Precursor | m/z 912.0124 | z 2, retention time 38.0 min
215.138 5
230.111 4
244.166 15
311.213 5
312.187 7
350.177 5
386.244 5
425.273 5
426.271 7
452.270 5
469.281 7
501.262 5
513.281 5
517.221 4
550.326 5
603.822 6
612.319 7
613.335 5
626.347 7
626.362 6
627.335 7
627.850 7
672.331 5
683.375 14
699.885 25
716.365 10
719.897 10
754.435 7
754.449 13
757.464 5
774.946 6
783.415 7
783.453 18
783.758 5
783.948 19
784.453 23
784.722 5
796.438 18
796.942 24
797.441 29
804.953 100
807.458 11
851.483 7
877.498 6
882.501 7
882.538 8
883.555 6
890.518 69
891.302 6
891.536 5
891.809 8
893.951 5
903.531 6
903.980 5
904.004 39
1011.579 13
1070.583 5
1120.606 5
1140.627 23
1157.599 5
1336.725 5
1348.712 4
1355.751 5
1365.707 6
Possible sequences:
  TIPITR[Deamidated]EEKPAVTAAPK	0.90
Modifications: citrullination on R6; Formula: C81H139N21O26; Monoisotopic mass: 1822.0200 Da; Precursor mass error: -5.4 ppm; Explained intensity: 42%; From protein: Alpha-crystallin B chain (CRYAB, P02511); Species: Homo sapiens
Labelled peaks:
244.17 → y2
386.24 → y4
754.45 → y8
882.54 → y9
1011.58 → y10
1140.63 → y11
699.89 → y13++
804.95 → y15++
215.14 → b2
312.19 → b3
425.27 → b4
1336.73 → b12
469.28 → y5-H2O
796.44 → y15-NH3++
501.26 → internal ITR[Deamidated]E
517.22 → internal TR[Deamidated]EE
796.94 → y15-NH3++ 13C
797.44 → y15-NH3++ 13C2

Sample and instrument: The sample was sourced from Homo sapiens. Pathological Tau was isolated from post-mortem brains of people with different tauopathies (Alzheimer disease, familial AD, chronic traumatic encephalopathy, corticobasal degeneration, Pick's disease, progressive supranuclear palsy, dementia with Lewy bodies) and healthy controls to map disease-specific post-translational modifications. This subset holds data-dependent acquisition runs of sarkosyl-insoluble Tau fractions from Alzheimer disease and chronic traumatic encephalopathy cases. Peptides were produced with trypsin as the protease. For these measurements the instrument was timsTOF Pro.